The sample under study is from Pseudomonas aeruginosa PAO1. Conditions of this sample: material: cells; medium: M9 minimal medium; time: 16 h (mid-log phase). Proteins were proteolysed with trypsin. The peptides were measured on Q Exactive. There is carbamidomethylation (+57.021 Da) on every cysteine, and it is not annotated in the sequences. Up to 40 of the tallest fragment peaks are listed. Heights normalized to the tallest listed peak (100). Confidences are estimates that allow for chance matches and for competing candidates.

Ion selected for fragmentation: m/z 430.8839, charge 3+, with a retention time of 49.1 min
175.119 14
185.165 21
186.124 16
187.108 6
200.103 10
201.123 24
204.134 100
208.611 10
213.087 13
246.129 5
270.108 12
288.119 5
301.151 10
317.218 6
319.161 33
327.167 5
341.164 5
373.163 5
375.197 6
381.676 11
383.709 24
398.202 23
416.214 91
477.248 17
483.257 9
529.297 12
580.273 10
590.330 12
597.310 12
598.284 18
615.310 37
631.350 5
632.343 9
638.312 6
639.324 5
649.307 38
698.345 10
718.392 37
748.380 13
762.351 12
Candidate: KGDLSNM(ox)IPDGK, probability 99%
Modified residues: oxidation on M7
Monoisotopic mass: 1289.6286 Da
Precursor mass error: +1.0 ppm
Explained intensity: 63%
Cleavages seen: 7 of 11
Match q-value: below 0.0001
Protein: Large ribosomal subunit assembly factor BipA (typA, Q9HU67)
Protein positions: 423-434
Taxon: Pseudomonas aeruginosa
Observed mass: 1289.630 Da
Fragment assignments: 186.124 b(2)+ | 187.108 y(2)-NH3+ | 201.123 int(LS) | 204.134 y(2)+ | 208.611 y(4)++ | 213.087 int(PD) | 270.108 int(PDG) | 301.151 b(3)+ | 319.161 y(3)+ | 373.163 b(7)-NH3++ | 381.676 b(7)++ | 398.202 y(4)-H2O+ | 416.214 y(4)+ | 483.257 b(5)-H2O+ | 529.297 y(5)+ | 598.284 b(6)-NH3+ | 615.310 b(6)+ | 698.345 b(7)-CH4SO+ | 762.351 b(7)+